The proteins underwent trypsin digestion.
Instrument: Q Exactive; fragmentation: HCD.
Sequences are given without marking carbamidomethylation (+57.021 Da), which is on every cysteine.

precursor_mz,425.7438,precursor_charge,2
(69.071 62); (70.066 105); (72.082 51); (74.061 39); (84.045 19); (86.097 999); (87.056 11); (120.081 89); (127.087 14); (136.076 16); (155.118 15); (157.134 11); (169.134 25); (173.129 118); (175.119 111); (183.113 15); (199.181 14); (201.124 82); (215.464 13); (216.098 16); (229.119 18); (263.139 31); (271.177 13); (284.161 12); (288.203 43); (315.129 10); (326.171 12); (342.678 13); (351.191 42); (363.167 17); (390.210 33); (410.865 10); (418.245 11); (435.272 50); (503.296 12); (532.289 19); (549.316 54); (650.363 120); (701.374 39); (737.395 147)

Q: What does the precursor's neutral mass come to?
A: M = (m/z − 1.00728) × 2 = 849.473 Da.

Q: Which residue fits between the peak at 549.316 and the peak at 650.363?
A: It works out to 101.047, which fits threonine (T) (residue mass 101.048).

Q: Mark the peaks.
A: 86.10 is L/I immonium | 737.40 is y6 | 650.36 is y5 | 173.13 is a2 | 175.12 is y1 | 120.08 is F immonium | 201.12 is b2 | 549.32 is y4 | 435.27 is y3 | 288.20 is y2 | 74.06 is T immonium | 532.29 is y4-17 | 363.17 is internal TNF | 216.10 is internal TN | 183.11 is b2-18 | 271.18 is y2-17 | 284.16 is b3-18 | 87.06 is N immonium | 418.25 is y3-17

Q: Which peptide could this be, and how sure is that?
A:
1) ISTNFIR | 99%